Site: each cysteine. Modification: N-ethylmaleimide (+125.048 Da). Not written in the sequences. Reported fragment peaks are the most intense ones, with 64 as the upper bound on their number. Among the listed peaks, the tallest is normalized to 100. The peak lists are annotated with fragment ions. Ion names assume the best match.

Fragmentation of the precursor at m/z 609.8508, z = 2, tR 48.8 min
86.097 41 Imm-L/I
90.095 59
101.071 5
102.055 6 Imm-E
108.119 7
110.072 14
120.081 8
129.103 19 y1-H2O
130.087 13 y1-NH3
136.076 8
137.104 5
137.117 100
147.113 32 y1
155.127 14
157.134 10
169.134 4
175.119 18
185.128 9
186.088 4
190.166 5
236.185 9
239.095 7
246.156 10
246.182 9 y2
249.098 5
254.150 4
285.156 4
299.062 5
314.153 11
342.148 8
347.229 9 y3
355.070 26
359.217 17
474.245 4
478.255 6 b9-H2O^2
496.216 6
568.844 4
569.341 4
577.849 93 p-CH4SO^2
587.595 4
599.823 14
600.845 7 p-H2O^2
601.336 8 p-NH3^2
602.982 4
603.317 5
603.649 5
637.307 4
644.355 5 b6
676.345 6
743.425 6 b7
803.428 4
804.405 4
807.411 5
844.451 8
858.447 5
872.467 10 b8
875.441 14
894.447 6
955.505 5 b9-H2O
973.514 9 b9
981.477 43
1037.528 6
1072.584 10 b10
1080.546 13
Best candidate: RGVM(+15.99)LAVETVK
Assignment confidence: 99%
Modifications: oxidation on M4; Calculated mass: 1217.6802 Da; Precursor error: +5.6 ppm; Intensity explained: 34%; Bonds covered: 5 of 10; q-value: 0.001; From protein: Heat shock protein 60A (Hsp60A, O02649); Measured neutral mass: 1217.687 Da; Stretches of unproven order: R1-A6

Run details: Sampled organism(s): Drosophila melanogaster. The sample: strain: S2R+; material: cells; silac mix: Hakai knockdown (heavy) vs lacZ control knockdown (light), forward. Peptides were produced with trypsin as the protease. Spectra were recorded on Q Exactive Plus using HCD fragmentation.